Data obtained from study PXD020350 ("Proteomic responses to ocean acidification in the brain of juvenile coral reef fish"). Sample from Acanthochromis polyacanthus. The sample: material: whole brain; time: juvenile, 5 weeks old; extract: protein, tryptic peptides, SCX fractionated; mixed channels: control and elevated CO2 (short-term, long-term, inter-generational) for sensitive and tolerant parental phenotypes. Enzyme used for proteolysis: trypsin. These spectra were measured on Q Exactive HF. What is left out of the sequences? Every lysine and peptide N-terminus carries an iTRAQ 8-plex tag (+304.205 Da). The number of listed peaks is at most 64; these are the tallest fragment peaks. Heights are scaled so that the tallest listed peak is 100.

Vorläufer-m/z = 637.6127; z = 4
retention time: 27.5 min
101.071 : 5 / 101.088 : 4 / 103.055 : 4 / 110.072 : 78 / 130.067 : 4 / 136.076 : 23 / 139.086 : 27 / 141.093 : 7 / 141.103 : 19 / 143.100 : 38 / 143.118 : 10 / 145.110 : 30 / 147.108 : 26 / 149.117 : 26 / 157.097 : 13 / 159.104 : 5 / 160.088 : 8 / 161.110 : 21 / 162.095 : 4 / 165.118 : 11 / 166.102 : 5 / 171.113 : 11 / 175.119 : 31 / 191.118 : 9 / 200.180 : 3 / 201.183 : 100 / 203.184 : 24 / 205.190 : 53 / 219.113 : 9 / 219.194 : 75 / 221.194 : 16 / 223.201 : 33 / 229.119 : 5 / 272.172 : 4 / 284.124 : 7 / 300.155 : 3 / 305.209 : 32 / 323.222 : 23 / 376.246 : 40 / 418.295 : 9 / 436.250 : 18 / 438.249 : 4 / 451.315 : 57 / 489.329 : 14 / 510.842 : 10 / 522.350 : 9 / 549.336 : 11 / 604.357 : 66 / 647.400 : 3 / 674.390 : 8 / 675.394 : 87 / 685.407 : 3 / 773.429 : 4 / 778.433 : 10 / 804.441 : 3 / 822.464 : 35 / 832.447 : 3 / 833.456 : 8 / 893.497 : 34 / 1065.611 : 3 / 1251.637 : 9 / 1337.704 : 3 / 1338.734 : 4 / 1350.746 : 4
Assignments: y1 +K = 451.315; y3++ +HK = 510.842; y6++ +SFD = 685.407; y8++ +AD = 778.433; b1 +A = 376.246; b2 +L = 489.329; b3 +D = 604.357; b4 +A = 675.394; b5 +F = 822.464; b6 +A = 893.497; b5-H2O = 804.441; a4 = 647.400; LDA internal = 300.155; Imm-H = 110.072; tag ion = 305.209
Proposed sequence: ALDAFAVADSFDHKK
Chance of being right: 0.99
Modified residues: only the fixed ones
Molecular formula: C95[13C]21H183N28[15N]3O32
Calculated monoisotopic mass: 2546.4261 Da
Error: -1.7 ppm
Bonds covered: 10 of 14
Precursor neutral mass: 2546.422 Da
Residues the ladder does not order: A8-D9, S10-D12, H13-K14